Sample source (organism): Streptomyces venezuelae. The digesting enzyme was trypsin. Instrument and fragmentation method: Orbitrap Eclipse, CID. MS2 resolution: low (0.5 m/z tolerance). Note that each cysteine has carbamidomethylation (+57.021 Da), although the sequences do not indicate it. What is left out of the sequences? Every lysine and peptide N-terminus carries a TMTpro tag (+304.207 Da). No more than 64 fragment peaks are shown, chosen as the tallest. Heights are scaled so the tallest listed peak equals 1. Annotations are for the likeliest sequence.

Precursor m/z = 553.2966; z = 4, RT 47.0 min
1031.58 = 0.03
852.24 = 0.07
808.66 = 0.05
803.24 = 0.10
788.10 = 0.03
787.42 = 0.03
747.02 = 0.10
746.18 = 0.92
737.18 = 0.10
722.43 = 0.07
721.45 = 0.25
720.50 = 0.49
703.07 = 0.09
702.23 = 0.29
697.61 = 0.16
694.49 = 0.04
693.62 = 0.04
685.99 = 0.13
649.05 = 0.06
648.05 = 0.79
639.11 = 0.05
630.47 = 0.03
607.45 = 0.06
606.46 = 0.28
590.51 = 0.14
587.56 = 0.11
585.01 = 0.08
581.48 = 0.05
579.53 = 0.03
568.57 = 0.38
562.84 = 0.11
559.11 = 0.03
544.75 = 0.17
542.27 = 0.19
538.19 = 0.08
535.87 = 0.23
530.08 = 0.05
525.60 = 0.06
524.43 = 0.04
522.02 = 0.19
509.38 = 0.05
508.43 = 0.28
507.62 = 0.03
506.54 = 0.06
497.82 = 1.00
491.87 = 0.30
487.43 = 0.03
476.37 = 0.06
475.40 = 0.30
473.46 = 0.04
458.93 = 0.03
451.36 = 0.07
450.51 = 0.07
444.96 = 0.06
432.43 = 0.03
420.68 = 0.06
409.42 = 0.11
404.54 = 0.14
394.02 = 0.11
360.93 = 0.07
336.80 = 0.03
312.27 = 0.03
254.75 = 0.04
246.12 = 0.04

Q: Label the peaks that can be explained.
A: 254.75 [y2^2+], 394.02 [y9^3+], 409.42 [b5^2+], 451.36 [y1], 473.46 [y7^2+], 475.40 [b2], 476.37 [b2 iso1], 497.82 [y12^3+], 508.43 [y2], 509.38 [y2 iso1], 522.02 [y8^2+], 535.87 [y13^3+], 568.57 [b14^3+], 585.01 [b8^2+], 587.56 [b15^3+], 590.51 [y9^2+], 606.46 [b3], 607.45 [b3 iso1], 648.05 [y10^2+], 697.61 [y11^2+], 702.23 [b10^2+], 720.50 [b4], 721.45 [b4 iso1], 737.18 [y12-18^2+], 746.18 [y12^2+], 787.42 [b13^2+], 803.24 [y13^2+], 808.66 [y6], 852.24 [b14^2+], 1031.58 [b7]

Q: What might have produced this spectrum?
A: VAMNPVDHPHGGGEGK
Confidence: firm, 99%